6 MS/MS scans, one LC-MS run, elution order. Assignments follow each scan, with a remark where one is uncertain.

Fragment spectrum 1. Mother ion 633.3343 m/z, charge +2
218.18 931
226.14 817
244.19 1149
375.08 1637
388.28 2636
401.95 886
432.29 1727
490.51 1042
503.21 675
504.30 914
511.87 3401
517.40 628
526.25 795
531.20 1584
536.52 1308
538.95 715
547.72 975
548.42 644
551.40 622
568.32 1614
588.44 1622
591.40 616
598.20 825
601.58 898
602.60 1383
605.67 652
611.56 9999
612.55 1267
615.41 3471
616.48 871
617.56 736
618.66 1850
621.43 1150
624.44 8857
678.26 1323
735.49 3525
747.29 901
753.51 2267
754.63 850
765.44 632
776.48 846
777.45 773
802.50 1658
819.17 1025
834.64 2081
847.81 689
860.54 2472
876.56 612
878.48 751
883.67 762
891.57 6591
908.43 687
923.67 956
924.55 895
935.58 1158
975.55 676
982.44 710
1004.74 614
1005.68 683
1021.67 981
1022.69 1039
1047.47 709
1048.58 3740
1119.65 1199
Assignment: [Carbamyl]-SIMGVM[Oxidation]SLGIAK
Assignment confidence: 0.90
Peak assignments:
218.18 931 <y2+>
226.14 817 <b2-H2O+>
244.19 1149 <b2+>
375.08 1637 <none>
388.28 2636 <y4+>
401.95 886 <none>
432.29 1727 <b4+>
490.51 1042 <none>
503.21 675 <none>
504.30 914 <none>
511.87 3401 <y10++>
517.40 628 <none>
526.25 795 <none>
531.20 1584 <b5+>
536.52 1308 <none>
538.95 715 <none>
547.72 975 <none>
548.42 644 <none>
551.40 622 <none>
568.32 1614 <y11++>
588.44 1622 <y6+>
591.40 616 <none>
598.20 825 <none>
601.58 898 <none>
602.60 1383 <none>
605.67 652 <none>
611.56 9999 <none>
612.55 1267 <none>
615.41 3471 <none>
616.48 871 <none>
617.56 736 <none>
618.66 1850 <none>
621.43 1150 <none>
624.44 8857 <prec-H2O++>
678.26 1323 <b6+>
735.49 3525 <y7+>
747.29 901 <b7-H2O+>
753.51 2267 <none>
754.63 850 <none>
765.44 632 <b7+>
776.48 846 <none>
777.45 773 <none>
802.50 1658 <none>
819.17 1025 <none>
834.64 2081 <y8+>
847.81 689 <none>
860.54 2472 <b8-H2O+>
876.56 612 <none>
878.48 751 <b8+>
883.67 762 <none>
891.57 6591 <y9+>
908.43 687 <none>
923.67 956 <none>
924.55 895 <none>
935.58 1158 <b9+>
975.55 676 <none>
982.44 710 <none>
1004.74 614 <y10-H2O+>
1005.68 683 <y10-NH3+>
1021.67 981 <none>
1022.69 1039 <y10+>
1047.47 709 <none>
1048.58 3740 <b10+>
1119.65 1199 <b11+>

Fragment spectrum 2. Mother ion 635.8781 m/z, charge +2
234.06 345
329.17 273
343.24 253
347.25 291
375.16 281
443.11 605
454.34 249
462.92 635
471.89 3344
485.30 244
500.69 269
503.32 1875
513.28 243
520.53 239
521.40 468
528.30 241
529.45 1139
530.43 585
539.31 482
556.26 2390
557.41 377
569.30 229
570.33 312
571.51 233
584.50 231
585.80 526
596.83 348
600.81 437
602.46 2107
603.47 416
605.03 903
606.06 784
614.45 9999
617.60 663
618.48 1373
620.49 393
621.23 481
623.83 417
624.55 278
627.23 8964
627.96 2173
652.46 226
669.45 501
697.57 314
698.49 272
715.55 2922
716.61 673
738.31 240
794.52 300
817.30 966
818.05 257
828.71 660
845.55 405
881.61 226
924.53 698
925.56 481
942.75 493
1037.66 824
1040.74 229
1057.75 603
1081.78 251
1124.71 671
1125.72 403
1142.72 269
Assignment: [Carbamyl]-GIDNLLVRLSK
Assignment confidence: 0.90
Peak assignments:
234.06 345 <none>
329.17 273 <b3+>
343.24 253 <none>
347.25 291 <y3+>
375.16 281 <none>
443.11 605 <none>
454.34 249 <none>
462.92 635 <none>
471.89 3344 <y8++>
485.30 244 <y4-H2O+>
500.69 269 <none>
503.32 1875 <y4+>
513.28 243 <none>
520.53 239 <none>
521.40 468 <none>
528.30 241 <a5+>
529.45 1139 <y9++>
530.43 585 <none>
539.31 482 <b5-NH3+>
556.26 2390 <b5+>
557.41 377 <b5+ iso1>
569.30 229 <none>
570.33 312 <none>
571.51 233 <none>
584.50 231 <y5-H2O+>
585.80 526 <none>
596.83 348 <none>
600.81 437 <none>
602.46 2107 <y5+>
603.47 416 <y5+ iso1>
605.03 903 <none>
606.06 784 <none>
614.45 9999 <none>
617.60 663 <none>
618.48 1373 <none>
620.49 393 <none>
621.23 481 <none>
623.83 417 <none>
624.55 278 <none>
627.23 8964 <prec-H2O++>
627.96 2173 <none>
652.46 226 <b6-NH3+>
669.45 501 <b6+>
697.57 314 <y6-H2O+>
698.49 272 <none>
715.55 2922 <y6+>
716.61 673 <y6+ iso1>
738.31 240 <none>
794.52 300 <none>
817.30 966 <none>
818.05 257 <none>
828.71 660 <y7+>
845.55 405 <none>
881.61 226 <none>
924.53 698 <b8+>
925.56 481 <none>
942.75 493 <y8+>
1037.66 824 <b9+>
1040.74 229 <y9-NH3+>
1057.75 603 <y9+>
1081.78 251 <none>
1124.71 671 <b10+>
1125.72 403 <b10+ iso1>
1142.72 269 <none>

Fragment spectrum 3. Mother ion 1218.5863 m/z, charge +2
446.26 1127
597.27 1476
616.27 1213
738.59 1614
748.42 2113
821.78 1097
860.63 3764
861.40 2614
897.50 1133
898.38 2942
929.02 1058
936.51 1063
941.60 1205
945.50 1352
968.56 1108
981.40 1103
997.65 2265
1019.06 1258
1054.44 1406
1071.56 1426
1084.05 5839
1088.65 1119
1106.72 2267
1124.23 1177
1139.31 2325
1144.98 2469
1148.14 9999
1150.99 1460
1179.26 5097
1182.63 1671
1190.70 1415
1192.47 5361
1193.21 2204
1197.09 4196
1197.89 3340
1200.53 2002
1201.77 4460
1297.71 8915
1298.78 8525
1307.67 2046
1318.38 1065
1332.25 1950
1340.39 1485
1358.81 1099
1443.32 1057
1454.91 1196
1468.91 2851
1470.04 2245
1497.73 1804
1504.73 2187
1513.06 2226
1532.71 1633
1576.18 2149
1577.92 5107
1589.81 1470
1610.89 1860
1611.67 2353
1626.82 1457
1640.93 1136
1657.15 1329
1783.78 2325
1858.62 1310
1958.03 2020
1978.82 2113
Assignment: [Carbamyl]-VQYGYNEAGNPIQVIDDAEGLK
Assignment confidence: 0.40
Not ruled out: something unlisted - 0.60
Peak assignments:
446.26 1127 <y4+>
597.27 1476 <none>
616.27 1213 <none>
738.59 1614 <none>
748.42 2113 <none>
821.78 1097 <none>
860.63 3764 <y8+>
861.40 2614 <none>
897.50 1133 <b7+>
898.38 2942 <none>
929.02 1058 <none>
936.51 1063 <none>
941.60 1205 <y9-H2O+>
945.50 1352 <none>
968.56 1108 <b8+>
981.40 1103 <none>
997.65 2265 <a9+>
1019.06 1258 <none>
1054.44 1406 <none>
1071.56 1426 <none>
1084.05 5839 <none>
1088.65 1119 <none>
1106.72 2267 <none>
1124.23 1177 <none>
1139.31 2325 <none>
1144.98 2469 <none>
1148.14 9999 <none>
1150.99 1460 <none>
1179.26 5097 <none>
1182.63 1671 <y11-H2O+>
1190.70 1415 <none>
1192.47 5361 <none>
1193.21 2204 <none>
1197.09 4196 <none>
1197.89 3340 <none>
1200.53 2002 <y11+>
1201.77 4460 <none>
1297.71 8915 <y12+>
1298.78 8525 <y12+ iso1>
1307.67 2046 <none>
1318.38 1065 <none>
1332.25 1950 <none>
1340.39 1485 <none>
1358.81 1099 <none>
1443.32 1057 <none>
1454.91 1196 <none>
1468.91 2851 <y14+>
1470.04 2245 <y14+ iso1>
1497.73 1804 <none>
1504.73 2187 <none>
1513.06 2226 <none>
1532.71 1633 <none>
1576.18 2149 <none>
1577.92 5107 <none>
1589.81 1470 <none>
1610.89 1860 <none>
1611.67 2353 <none>
1626.82 1457 <none>
1640.93 1136 <none>
1657.15 1329 <none>
1783.78 2325 <none>
1858.62 1310 <none>
1958.03 2020 <none>
1978.82 2113 <none>

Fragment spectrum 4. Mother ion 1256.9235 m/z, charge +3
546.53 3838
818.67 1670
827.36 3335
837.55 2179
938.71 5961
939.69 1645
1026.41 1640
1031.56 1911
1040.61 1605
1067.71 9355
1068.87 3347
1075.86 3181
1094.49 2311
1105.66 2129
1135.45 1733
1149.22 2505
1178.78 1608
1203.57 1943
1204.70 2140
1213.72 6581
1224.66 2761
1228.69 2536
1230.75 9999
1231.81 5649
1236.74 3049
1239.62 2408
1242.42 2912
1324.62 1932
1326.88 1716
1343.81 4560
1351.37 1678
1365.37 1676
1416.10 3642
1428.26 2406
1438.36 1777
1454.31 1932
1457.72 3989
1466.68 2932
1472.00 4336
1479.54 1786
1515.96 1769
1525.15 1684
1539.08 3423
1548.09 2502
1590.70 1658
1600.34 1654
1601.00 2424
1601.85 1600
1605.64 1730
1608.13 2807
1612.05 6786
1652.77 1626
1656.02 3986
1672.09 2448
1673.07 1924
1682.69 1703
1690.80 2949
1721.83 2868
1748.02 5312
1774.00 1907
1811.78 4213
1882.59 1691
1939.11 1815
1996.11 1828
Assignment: NDPYALHVN[Deamidated]GEIDDVDDITAEQLYETYQSAIQK
Assignment confidence: 0.75
Not ruled out: something unlisted - 0.25
Peak assignments:
546.53 3838 <y5+>
818.67 1670 <none>
827.36 3335 <b15++>
837.55 2179 <y7+>
938.71 5961 <y8+>
939.69 1645 <y8+ iso1>
1026.41 1640 <none>
1031.56 1911 <none>
1040.61 1605 <b19-H2O++>
1067.71 9355 <y9+>
1068.87 3347 <y9+ iso1>
1075.86 3181 <none>
1094.49 2311 <none>
1105.66 2129 <none>
1135.45 1733 <none>
1149.22 2505 <none>
1178.78 1608 <none>
1203.57 1943 <none>
1204.70 2140 <b22-H2O++>
1213.72 6581 <b22++>
1224.66 2761 <none>
1228.69 2536 <none>
1230.75 9999 <y10+>
1231.81 5649 <y10+ iso1>
1236.74 3049 <none>
1239.62 2408 <none>
1242.42 2912 <none>
1324.62 1932 <none>
1326.88 1716 <y11-NH3+>
1343.81 4560 <y11+>
1351.37 1678 <none>
1365.37 1676 <none>
1416.10 3642 <b25++>
1428.26 2406 <none>
1438.36 1777 <none>
1454.31 1932 <none>
1457.72 3989 <none>
1466.68 2932 <b26++>
1472.00 4336 <y12+>
1479.54 1786 <none>
1515.96 1769 <none>
1525.15 1684 <none>
1539.08 3423 <none>
1548.09 2502 <none>
1590.70 1658 <none>
1600.34 1654 <none>
1601.00 2424 <y13+>
1601.85 1600 <y13+ iso1>
1605.64 1730 <none>
1608.13 2807 <none>
1612.05 6786 <none>
1652.77 1626 <none>
1656.02 3986 <b29++>
1672.09 2448 <y14+>
1673.07 1924 <y14+ iso1>
1682.69 1703 <none>
1690.80 2949 <none>
1721.83 2868 <y30++>
1748.02 5312 <b31++>
1774.00 1907 <none>
1811.78 4213 <b32++>
1882.59 1691 <none>
1939.11 1815 <none>
1996.11 1828 <none>

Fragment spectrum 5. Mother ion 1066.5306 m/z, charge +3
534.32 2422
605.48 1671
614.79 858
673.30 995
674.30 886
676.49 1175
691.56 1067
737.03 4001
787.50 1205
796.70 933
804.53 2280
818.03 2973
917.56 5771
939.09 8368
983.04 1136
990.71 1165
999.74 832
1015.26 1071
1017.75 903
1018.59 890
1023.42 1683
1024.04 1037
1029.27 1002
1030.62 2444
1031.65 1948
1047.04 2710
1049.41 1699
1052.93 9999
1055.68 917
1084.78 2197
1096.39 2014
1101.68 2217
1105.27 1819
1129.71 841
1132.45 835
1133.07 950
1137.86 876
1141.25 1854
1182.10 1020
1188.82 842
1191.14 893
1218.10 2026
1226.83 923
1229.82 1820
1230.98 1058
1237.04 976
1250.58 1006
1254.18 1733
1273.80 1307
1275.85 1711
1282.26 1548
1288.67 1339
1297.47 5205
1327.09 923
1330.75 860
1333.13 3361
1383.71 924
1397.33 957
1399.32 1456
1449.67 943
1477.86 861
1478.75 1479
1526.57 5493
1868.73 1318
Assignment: [Carbamyl]-EKGYAVGQFNLNNLEFTQAILQAAEEEK
Assignment confidence: 0.65
Not ruled out: EK[Carbamyl]GYAVGQFNLNNLEFTQAILQAAEEEK - 0.10; something unlisted - 0.25
Peak assignments, taking the likeliest candidate:
534.32 2422 <y4+>
605.48 1671 <y5+>
614.79 858 <none>
673.30 995 <none>
674.30 886 <none>
676.49 1175 <y6+>
691.56 1067 <b6+>
737.03 4001 <none>
787.50 1205 <b14-H2O++ or y7-NH3+>
796.70 933 <b14++>
804.53 2280 <none>
818.03 2973 <none>
917.56 5771 <y8+>
939.09 8368 <none>
983.04 1136 <none>
990.71 1165 <none>
999.74 832 <none>
1015.26 1071 <none>
1017.75 903 <none>
1018.59 890 <none>
1023.42 1683 <none>
1024.04 1037 <none>
1029.27 1002 <none>
1030.62 2444 <y9+>
1031.65 1948 <y9+ iso1>
1047.04 2710 <none>
1049.41 1699 <b18++>
1052.93 9999 <none>
1055.68 917 <none>
1084.78 2197 <b19++>
1096.39 2014 <none>
1101.68 2217 <y10+>
1105.27 1819 <none>
1129.71 841 <none>
1132.45 835 <none>
1133.07 950 <none>
1137.86 876 <none>
1141.25 1854 <b20++>
1182.10 1020 <none>
1188.82 842 <b21-H2O++>
1191.14 893 <none>
1218.10 2026 <none>
1226.83 923 <none>
1229.82 1820 <y11+>
1230.98 1058 <y11+ iso1>
1237.04 976 <none>
1250.58 1006 <b11+>
1254.18 1733 <y22++>
1273.80 1307 <none>
1275.85 1711 <none>
1282.26 1548 <none>
1288.67 1339 <none>
1297.47 5205 <b23++>
1327.09 923 <none>
1330.75 860 <y12+>
1333.13 3361 <b24++>
1383.71 924 <none>
1397.33 957 <b25++>
1399.32 1456 <none>
1449.67 943 <y26++>
1477.86 861 <y13+>
1478.75 1479 <b13+>
1526.57 5493 <b27++>
1868.73 1318 <none>

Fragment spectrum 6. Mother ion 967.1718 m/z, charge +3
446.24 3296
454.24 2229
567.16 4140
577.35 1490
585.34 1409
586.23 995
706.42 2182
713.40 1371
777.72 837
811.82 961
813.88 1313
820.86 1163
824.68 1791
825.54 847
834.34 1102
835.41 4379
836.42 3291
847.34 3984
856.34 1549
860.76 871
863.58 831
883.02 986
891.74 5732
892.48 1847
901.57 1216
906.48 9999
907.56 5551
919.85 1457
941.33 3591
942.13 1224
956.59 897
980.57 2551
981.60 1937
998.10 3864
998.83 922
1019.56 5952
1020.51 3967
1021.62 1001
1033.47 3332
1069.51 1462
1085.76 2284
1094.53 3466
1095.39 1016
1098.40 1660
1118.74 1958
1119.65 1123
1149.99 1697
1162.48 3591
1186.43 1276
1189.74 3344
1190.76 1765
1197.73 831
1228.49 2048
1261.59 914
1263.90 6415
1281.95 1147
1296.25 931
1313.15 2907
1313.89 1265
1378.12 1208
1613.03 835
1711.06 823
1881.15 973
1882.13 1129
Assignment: [Carbamyl]-IDLSLKPGLPAFQDTAAVLAEEMAVEK
Assignment confidence: 0.80
Not ruled out: something unlisted - 0.20
Peak assignments:
446.24 3296 <y4+>
454.24 2229 <b4-H2O+>
567.16 4140 <none>
577.35 1490 <y5+>
585.34 1409 <b5+>
586.23 995 <none>
706.42 2182 <y6+>
713.40 1371 <b6+>
777.72 837 <none>
811.82 961 <none>
813.88 1313 <none>
820.86 1163 <b15++>
824.68 1791 <none>
825.54 847 <none>
834.34 1102 <none>
835.41 4379 <y7+>
836.42 3291 <none>
847.34 3984 <none>
856.34 1549 <b16++>
860.76 871 <none>
863.58 831 <none>
883.02 986 <none>
891.74 5732 <b17++>
892.48 1847 <none>
901.57 1216 <none>
906.48 9999 <y8+>
907.56 5551 <y8+ iso1>
919.85 1457 <none>
941.33 3591 <b18++>
942.13 1224 <none>
956.59 897 <none>
980.57 2551 <b9+>
981.60 1937 <b9+ iso1>
998.10 3864 <none>
998.83 922 <none>
1019.56 5952 <y9+>
1020.51 3967 <y9+ iso1>
1021.62 1001 <none>
1033.47 3332 <b20++>
1069.51 1462 <none>
1085.76 2284 <none>
1094.53 3466 <y21++>
1095.39 1016 <none>
1098.40 1660 <none>
1118.74 1958 <y10+>
1119.65 1123 <y10+ iso1>
1149.99 1697 <none>
1162.48 3591 <b22++>
1186.43 1276 <none>
1189.74 3344 <y11+>
1190.76 1765 <y11+ iso1>
1197.73 831 <none>
1228.49 2048 <none>
1261.59 914 <none>
1263.90 6415 <none>
1281.95 1147 <none>
1296.25 931 <none>
1313.15 2907 <b25++>
1313.89 1265 <none>
1378.12 1208 <none>
1613.03 835 <none>
1711.06 823 <b16+>
1881.15 973 <b18+>
1882.13 1129 <b18+ iso1>

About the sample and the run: The sample material stems from Bacillus subtilis subsp. subtilis str. 168. The sample: strain: 168 trp+; material: cells; extract: Lys-C digest; method: LTQ Orbitrap Elite, CID. Fragmented using CID. MS2 resolution: low (0.5 m/z tolerance).